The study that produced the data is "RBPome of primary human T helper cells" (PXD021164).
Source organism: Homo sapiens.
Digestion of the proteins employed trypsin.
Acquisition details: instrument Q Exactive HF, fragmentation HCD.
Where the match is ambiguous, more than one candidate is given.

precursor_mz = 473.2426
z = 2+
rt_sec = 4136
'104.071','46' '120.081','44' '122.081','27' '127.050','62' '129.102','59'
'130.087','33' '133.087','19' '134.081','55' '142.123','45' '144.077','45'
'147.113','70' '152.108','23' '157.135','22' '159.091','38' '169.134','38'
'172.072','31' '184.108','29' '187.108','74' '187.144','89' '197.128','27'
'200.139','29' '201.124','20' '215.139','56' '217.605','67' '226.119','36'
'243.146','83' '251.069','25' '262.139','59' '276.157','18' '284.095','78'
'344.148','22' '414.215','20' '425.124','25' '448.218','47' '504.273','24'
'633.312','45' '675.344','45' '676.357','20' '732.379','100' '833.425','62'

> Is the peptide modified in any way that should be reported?
Yes, the peptide carries carbamidomethylation on the N-terminus.

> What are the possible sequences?
(cam)-NVNLWDK (fairly confident, 90%)

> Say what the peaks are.
y1 at 147.113; y2 at 262.139; y3 at 448.218; y5 at 675.344; b1 at 172.072; y1-H2O at 129.102; y1-NH3 at 130.087; a1 at 144.077; a2 at 243.146; internal-NLW at 414.215; imm. W at 159.091

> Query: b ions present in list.
b1.

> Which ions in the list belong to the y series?
y1, y2, y3 and y5.